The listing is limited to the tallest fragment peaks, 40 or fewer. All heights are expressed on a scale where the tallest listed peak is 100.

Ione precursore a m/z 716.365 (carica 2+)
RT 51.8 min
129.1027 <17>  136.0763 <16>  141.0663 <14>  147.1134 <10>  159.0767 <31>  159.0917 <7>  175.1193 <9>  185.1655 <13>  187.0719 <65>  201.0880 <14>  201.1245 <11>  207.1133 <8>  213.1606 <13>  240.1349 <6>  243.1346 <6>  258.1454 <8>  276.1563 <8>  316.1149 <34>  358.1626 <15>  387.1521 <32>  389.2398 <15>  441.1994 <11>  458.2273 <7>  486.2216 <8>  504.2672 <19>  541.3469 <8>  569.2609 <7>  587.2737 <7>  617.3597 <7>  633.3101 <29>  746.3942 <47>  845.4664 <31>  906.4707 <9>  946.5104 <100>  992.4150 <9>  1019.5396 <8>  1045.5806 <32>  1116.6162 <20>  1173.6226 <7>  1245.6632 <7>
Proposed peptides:
1) GEEAVTVLEDLEK - 0.99
PTMs: none; Intensity explained: 84%; Taxon: Homo sapiens; Precursor neutral mass: 1430.715 Da; Order taken from the database: G1-E2
Identified fragments: y1-H2O 129.1027; y1 147.1134; a2 159.0767; internal VL-CO 185.1655; b2 187.0719; internal EA 201.0880; internal VT 201.1245; internal VL 213.1606; internal LE 243.1346; y2-H2O 258.1454; y2 276.1563; b3 316.1149; internal LED 358.1626; b4 387.1521; y3 389.2398; a5 458.2273; b5 486.2216; y4 504.2672; b6-H2O 569.2609; b6 587.2737; y5 633.3101; y6 746.3942; y7 845.4664; y8 946.5104; y9 1045.5806; y10 1116.6162; y11 1245.6632

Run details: Origin (species): Homo sapiens. Ions fragmented via HCD.